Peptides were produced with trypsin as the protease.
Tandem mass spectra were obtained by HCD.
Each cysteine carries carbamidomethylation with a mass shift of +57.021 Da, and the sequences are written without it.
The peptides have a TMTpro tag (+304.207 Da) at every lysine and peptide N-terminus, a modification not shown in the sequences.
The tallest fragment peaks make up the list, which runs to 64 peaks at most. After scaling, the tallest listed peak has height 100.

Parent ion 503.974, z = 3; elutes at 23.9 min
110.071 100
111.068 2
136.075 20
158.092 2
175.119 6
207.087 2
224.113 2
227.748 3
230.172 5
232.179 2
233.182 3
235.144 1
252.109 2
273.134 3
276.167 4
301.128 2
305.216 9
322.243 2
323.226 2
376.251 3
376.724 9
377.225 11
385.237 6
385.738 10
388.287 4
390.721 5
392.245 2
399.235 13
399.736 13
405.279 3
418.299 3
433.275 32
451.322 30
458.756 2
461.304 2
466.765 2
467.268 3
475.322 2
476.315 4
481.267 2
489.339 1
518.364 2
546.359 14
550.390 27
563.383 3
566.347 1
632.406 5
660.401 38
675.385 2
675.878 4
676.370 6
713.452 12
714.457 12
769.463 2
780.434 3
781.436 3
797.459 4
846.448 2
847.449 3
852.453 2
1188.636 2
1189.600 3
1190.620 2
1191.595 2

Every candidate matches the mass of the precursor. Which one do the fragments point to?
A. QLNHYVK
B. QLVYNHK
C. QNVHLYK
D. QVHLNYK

A: QLNHYVK.

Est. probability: 99%
Identified fragments: 110.071 [imm(H)]; 136.075 [imm(Y)]; 224.113 [internal NH-CO]; 252.109 [internal NH]; 273.134 [internal HY-CO]; 301.128 [internal HY]; 305.216 [whole tag]; 390.721 [b4-NH3^2+]; 399.235 [b4^2+]; 399.736 [b4^2+ M+1]; 405.279 [a1]; 433.275 [b1]; 451.322 [y1]; 518.364 [a2]; 546.359 [b2]; 550.390 [y2]; 632.406 [a3]; 660.401 [b3]; 713.452 [y3]; 769.463 [a4]; 780.434 [b4-NH3]; 797.459 [b4]